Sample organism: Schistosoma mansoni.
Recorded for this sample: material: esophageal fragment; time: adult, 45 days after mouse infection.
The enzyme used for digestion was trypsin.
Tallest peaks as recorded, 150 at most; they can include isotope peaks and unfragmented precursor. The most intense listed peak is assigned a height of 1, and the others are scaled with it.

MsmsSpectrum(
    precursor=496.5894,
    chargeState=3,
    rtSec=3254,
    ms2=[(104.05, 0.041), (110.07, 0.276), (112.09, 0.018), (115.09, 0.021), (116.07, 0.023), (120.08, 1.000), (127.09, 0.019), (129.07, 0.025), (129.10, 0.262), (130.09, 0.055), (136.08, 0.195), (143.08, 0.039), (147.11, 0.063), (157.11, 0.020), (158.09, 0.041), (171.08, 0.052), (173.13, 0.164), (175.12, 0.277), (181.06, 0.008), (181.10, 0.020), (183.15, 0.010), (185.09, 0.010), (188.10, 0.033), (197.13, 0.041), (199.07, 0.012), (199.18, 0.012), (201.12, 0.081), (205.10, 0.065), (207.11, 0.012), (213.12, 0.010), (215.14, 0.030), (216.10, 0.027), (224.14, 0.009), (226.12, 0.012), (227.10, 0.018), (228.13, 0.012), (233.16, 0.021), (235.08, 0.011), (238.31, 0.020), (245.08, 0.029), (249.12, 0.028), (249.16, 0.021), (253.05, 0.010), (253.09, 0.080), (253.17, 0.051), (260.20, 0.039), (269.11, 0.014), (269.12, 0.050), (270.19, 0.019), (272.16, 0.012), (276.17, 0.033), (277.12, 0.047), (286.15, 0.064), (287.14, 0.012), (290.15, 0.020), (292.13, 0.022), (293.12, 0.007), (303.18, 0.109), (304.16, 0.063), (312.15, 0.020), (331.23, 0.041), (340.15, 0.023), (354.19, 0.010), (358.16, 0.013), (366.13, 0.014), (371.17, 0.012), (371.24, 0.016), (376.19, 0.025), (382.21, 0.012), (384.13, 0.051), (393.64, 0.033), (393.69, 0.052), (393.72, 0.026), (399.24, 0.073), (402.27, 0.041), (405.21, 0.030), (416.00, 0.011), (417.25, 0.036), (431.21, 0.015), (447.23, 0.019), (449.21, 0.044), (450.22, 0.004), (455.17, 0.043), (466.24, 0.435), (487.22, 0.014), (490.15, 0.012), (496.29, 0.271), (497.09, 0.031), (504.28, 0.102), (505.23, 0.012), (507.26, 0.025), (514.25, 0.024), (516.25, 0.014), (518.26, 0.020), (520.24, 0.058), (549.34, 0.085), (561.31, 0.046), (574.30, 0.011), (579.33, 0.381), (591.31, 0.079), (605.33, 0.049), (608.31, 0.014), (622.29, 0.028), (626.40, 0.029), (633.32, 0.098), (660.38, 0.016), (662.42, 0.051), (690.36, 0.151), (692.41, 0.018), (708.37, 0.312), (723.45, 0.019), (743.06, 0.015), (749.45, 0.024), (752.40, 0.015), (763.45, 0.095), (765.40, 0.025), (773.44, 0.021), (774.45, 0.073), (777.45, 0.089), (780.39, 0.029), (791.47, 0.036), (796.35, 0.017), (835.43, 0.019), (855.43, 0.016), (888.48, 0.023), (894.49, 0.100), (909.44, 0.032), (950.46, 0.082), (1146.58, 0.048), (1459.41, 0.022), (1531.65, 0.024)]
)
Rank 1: FKEDIFEIYQR - 99%
Modified residues: none | Molecular formula: C70H102N16O20 | Calculated mass: 1486.7456 Da | Mass error: +0.5 ppm | Matched intensity: 47% | Backbone bonds with an ion: 9 of 10 | From protein: RRM domain-containing protein (A0A5K4F3L3) | Protein positions: 643-653 | Precursor neutral mass: 1486.746 Da
Explained peaks:
- Imm-R-NH3, 112.09
- Imm-F, 120.08
- Imm-Y, 136.08
- y_1-H2O, 157.11
- y_1-NH3, 158.09
- y_1, 175.12
- internal ED, 245.08
- internal FE-CO, 249.12
- b_2, 276.17
- internal FE, 277.12
- y_2-NH3, 286.15
- internal YQ, 292.13
- y_2, 303.18
- internal EDI, 358.16
- internal DIF, 376.19
- b_3, 405.21
- y_3-NH3, 449.21
- y_3-NH3 13C, 450.22
- y_3, 466.24
- internal EDIF, 505.23
- b_4, 520.24
- y_4-H2O, 561.31
- y_4, 579.33
- a_5, 605.33
- b_5, 633.32
- y_5-H2O, 690.36
- y_5, 708.37
- a_6, 752.40
- b_6, 780.39
- y_6, 855.43
- b_7, 909.44